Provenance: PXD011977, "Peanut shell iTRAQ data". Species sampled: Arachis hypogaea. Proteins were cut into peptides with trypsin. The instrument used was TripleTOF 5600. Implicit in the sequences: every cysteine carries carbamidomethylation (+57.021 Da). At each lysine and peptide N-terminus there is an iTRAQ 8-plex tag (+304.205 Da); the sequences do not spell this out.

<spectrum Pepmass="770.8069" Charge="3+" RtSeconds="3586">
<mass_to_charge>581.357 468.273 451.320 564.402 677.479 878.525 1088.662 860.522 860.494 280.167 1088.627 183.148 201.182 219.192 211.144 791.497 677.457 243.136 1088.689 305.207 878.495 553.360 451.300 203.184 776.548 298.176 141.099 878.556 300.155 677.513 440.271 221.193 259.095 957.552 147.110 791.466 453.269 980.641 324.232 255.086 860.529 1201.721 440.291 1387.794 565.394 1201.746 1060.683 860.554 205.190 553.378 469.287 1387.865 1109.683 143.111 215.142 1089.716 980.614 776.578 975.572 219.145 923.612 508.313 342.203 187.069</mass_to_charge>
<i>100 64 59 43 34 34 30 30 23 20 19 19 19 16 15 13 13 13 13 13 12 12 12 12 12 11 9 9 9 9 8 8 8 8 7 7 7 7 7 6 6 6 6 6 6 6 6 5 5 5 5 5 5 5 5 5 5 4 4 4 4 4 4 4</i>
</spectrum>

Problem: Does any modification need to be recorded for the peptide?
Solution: No, nothing to report.

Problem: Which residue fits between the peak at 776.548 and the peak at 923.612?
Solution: Gap of 147.064 observed, consistent with residue mass 147.068 for phenylalanine (F).

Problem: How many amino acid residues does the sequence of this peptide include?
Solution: Its length is 15 residues.

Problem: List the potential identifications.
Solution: YLPLSPILEGFVILK
Confidence in the match: almost certain, 99%

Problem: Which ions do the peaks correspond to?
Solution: b2 581.357, b1 468.273, y1 451.320, y2 564.402, y3 677.479, b5 878.525, b7 1088.662, b5-H2O 860.522, internal PLS-H2O 280.167, internal LP-CO 183.148, internal LP 211.144, b4 791.497, a2 553.360, y4 776.548, internal PLS 298.176, internal LEG 300.155, internal PILE 453.269, y6 980.641, b10 1387.794, b8 1201.746, y7 1109.683, b6 975.572, y5 923.612, internal PLSPI 508.313, internal EG 187.069

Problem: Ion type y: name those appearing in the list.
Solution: y1, y2, y3, y4, y5, y6 and y7.

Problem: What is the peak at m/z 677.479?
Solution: The ion at m/z 677.479 is y3, corresponding to the last 3 residues (ILK), charge 1+.

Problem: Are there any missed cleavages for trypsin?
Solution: No, none.